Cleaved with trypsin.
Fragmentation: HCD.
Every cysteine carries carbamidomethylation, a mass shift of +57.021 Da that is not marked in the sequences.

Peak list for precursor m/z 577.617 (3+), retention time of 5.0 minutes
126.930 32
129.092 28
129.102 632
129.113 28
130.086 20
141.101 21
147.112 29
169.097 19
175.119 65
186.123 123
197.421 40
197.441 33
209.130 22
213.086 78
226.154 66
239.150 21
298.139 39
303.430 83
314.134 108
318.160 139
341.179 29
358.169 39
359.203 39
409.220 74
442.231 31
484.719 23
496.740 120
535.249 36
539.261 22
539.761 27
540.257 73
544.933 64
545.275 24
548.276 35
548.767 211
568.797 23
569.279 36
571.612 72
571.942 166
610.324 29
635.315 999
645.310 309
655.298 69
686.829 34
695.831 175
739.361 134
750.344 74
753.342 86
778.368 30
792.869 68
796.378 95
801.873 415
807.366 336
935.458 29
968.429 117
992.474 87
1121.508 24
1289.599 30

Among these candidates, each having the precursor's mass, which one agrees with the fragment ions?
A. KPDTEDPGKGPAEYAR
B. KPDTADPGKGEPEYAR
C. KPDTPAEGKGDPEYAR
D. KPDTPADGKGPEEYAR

Choose C, KPDTPAEGKGDPEYAR. Matched b and y ion counts: 10 for A, 13 for B, 22 for C and 12 for D.

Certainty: 0.99
Labelled peaks:
175.119	y1
409.220	y3
635.315	y5
318.160	y5^2+
750.344	y6
807.366	y7
935.458	y8
992.474	y9
496.740	y9^2+
1121.508	y10
1289.599	y12
645.310	y12^2+
695.831	y13^2+
753.342	y14^2+
801.873	y15^2+
226.154	b2
341.179	b3
442.231	b4
610.324	b6
739.361	b7
796.378	b8
548.767	b11^2+
686.829	y13-18^2+
792.869	y15-18^2+
209.130	b2-17
778.368	b8-18
539.761	b11-18^2+
540.257	b11-17^2+
571.612	p-18^3+
571.942	p-17^3+
141.101	internal PA-28
169.097	internal PA
186.123	internal GK
213.086	internal PD
298.139	internal PAE
314.134	internal PDT
358.169	internal GKGD
129.113	immonium R